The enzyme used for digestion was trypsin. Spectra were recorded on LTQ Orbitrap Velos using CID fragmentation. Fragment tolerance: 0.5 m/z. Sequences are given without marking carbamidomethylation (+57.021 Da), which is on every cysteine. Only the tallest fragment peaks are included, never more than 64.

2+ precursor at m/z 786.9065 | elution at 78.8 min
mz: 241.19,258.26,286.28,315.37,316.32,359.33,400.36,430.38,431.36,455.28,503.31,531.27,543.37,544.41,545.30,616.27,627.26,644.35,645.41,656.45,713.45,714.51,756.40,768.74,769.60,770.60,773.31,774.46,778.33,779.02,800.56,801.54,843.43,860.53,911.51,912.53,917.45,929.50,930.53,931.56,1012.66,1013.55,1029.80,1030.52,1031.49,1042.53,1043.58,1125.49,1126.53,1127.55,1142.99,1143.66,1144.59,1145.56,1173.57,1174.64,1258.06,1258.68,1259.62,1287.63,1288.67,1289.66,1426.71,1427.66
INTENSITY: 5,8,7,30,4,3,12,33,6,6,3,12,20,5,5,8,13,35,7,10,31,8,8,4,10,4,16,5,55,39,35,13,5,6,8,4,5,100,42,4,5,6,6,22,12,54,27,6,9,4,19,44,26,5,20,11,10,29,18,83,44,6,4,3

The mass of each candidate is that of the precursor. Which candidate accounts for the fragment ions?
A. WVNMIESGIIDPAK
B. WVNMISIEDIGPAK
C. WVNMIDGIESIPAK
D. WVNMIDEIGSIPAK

WVNMIESGIIDPAK, listed as A. Matched b and y ions stand at 21 for A, 11 for B, 12 for C and 12 for D.

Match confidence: 99%
Interpreted peaks: 315.37 y3, 430.38 y4, 543.37 y5, 656.45 y6, 713.45 y7, 800.56 y8, 929.50 y9, 1042.53 y10, 1173.57 y11, 1287.63 y12, 286.28 b2, 400.36 b3, 531.27 b4, 644.35 b5, 773.31 b6, 860.53 b7, 917.45 b8, 1030.52 b9, 1143.66 b10, 1258.68 b11, 1426.71 b13, 911.51 y9-H2O, 627.26 b5-NH3, 756.40 b6-NH3, 843.43 b7-NH3, 1012.66 b9-H2O, 1013.55 b9-NH3, 1125.49 b10-H2O, 1126.53 b10-NH3, 258.26 a2, 503.31 a4, 616.27 a5, 778.33 p-H2O(2+), 431.36 y4+i, 544.41 y5+i, 645.41 b5+i, 714.51 y7+i, 774.46 b6+i, 801.54 y8+i, 930.53 y9+i, 1031.49 b9+i, 1043.58 y10+i, 1127.55 b10-NH3+i, 1144.59 b10+i, 1174.64 y11+i, 1259.62 b11+i, 1288.67 y12+i, 1427.66 b13+i